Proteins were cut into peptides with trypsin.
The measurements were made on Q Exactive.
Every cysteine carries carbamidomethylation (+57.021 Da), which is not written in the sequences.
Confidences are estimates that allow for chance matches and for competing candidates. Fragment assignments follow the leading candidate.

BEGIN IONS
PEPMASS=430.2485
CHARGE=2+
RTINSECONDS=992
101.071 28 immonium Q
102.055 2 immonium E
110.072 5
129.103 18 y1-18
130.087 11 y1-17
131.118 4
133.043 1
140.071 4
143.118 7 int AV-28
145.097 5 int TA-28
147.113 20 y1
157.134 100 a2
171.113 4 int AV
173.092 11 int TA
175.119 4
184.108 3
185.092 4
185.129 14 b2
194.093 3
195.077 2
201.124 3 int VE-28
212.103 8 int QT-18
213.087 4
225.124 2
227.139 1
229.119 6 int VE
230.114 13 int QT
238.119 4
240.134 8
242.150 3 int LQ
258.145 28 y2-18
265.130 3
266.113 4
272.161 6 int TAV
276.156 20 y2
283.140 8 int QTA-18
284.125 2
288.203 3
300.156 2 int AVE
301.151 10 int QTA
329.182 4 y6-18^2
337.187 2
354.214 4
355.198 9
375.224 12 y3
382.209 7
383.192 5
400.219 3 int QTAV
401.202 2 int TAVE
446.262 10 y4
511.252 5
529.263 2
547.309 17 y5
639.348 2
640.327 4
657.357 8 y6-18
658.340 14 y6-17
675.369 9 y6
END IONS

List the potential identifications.
ALQTAVEK
Confidence: almost certain, 99%

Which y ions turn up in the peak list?
y1, y2, y3, y4, y5 and y6.

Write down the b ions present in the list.
b2.